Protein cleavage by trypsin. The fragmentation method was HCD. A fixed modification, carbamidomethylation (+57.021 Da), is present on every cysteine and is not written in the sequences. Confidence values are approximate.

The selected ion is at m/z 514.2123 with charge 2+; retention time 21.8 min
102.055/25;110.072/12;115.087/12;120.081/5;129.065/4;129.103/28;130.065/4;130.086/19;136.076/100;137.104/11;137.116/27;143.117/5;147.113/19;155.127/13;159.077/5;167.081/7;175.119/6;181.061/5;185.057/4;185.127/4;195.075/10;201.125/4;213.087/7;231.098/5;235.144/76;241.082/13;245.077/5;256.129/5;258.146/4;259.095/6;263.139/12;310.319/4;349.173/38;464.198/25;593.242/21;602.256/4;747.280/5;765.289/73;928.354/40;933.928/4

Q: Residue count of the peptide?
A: 9 residues long.

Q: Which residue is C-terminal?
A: That is lysine (K).

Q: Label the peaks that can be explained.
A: y1 +K at 147.113, y3 +SD at 349.173, y4 +N(+0.98) at 464.198, y5 +E at 593.242, y7 +GD at 765.289, y8 +Y at 928.354, b2 +VY at 263.139, y1-H2O at 129.103, y1-NH3 at 130.086, y7-H2O at 747.280, a2 at 235.144, internal-DE at 245.077, imm(E) at 102.055, imm(Y) at 136.076

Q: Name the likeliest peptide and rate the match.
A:
1. VYGDEN(+0.98)SDK (99%)